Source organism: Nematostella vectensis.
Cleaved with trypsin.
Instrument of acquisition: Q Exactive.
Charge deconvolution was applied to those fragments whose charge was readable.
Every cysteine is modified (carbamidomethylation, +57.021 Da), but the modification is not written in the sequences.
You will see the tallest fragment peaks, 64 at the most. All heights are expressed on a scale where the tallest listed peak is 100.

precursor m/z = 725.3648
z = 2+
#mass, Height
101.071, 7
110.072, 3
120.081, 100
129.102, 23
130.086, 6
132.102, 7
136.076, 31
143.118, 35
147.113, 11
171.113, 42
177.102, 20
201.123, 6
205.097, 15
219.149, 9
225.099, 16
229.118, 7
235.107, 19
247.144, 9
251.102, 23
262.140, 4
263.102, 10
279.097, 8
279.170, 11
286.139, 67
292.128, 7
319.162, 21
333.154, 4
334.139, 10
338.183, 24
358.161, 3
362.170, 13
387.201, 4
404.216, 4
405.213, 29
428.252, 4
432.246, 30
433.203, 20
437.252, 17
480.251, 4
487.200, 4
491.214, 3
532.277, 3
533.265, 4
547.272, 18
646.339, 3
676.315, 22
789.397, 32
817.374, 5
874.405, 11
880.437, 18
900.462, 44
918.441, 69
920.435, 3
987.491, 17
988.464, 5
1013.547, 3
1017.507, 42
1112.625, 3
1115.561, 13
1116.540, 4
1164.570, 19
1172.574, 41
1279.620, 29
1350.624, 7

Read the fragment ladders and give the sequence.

With m/z 725.3648 and charge 2+, the precursor has a neutral mass of 1448.715 Da.

Take water plus a proton (19.018) as the start and read the y series from the C-terminus:
y1 147.113: +128.095 = K
y2 262.140: +115.027 = D
y3 319.162: +57.022 = G
y4 432.246: +113.084 = L/I
y5 547.272: +115.026 = D
y6 676.315: +129.043 = E
y7 789.397: +113.082 = L/I
y8 918.441: +129.044 = E
y9 1017.507: +99.066 = V
y10 1164.570: +147.063 = F
Taking the last y ion from MH+ leaves 285.15 = perhaps E + R, or V + W (order unknown)

b ladder as read from the N-terminus, with a proton (1.007) as the base:
b2 171.113: +170.106 = perhaps A + V, or G + L/I (order unknown)
b3 286.139: +115.026 = D
b4 433.203: +147.064 = F
b5 532.277: +99.074 = V

Result: [170.106]DFVELEDLGDK, incomplete where a mass is shown. L = Leu or Ile.

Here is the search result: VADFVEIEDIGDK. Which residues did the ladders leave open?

- VA: calculated 170.106, observed 170.106
Total: 1448.703 Da calculated, 1448.715 Da from the precursor.

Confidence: high
Ions assigned: {"imm. F": 120.081, "y1-H2O": 129.102, "y1-NH3": 130.086, "a2": 143.118, "y1": 147.113, "b2": 171.113, "int(VE-CO)": 201.123, "int(FV-CO)": 219.149, "int(VE)": 229.118, "int(DF-CO)": 235.107, "int(FV)": 247.144, "y2": 262.140, "int(DF)": 263.102, "b3": 286.139, "y3": 319.162, "int(ADF)": 334.139, "int(IED)": 358.161, "int(DFV)": 362.170, "a4": 405.213, "y4": 432.246, "b4": 433.203, "int(EIED)": 487.200, "int(DFVE)": 491.214, "b5": 532.277, "y5": 547.272, "y6": 676.315, "y7": 789.397, "y8": 918.441, "y9": 1017.507, "y10": 1164.570}